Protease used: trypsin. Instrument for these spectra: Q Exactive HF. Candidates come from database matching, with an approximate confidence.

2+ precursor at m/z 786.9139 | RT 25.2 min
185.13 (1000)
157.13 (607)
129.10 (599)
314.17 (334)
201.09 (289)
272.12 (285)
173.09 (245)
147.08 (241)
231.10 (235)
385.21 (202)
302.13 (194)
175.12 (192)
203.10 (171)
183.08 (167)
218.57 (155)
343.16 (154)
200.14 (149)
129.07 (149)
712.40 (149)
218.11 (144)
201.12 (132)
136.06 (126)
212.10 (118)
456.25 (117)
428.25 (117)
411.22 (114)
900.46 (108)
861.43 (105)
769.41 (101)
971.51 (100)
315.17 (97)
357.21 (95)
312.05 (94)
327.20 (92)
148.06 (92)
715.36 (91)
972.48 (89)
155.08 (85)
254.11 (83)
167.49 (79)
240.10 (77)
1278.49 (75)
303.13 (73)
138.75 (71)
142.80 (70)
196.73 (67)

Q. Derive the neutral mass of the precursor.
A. By the relation M = (m/z − 1.00728) × 2, M is 1571.813 Da.

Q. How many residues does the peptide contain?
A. 16 residues.

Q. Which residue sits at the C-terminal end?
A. Alanine [A].

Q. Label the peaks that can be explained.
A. 129.07 (y2-H2O), 147.08 (y2), 157.13 (a2), 185.13 (b2), 218.11 (y3), 254.11 (int. AEA-H2O), 272.12 (int. AEA), 302.13 (int. TEA), 314.17 (b3), 315.17 (int. GKE), 343.16 (int. AEAA), 357.21 (a4), 385.21 (b4), 712.40 (b7), 769.41 (b8), 861.43 (y9)

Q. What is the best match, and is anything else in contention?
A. LAEAAKQGKEVTEAGA
Probability correct: 99%

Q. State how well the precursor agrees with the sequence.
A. The mass error is -1.4 ppm, as the calculated m/z is 786.9150.

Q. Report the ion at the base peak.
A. The peak at m/z 185.13 comes from b2, that is, the first 2 residues (LA), charge 1+.

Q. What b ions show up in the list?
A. b2, b3, b4, b7 and b8.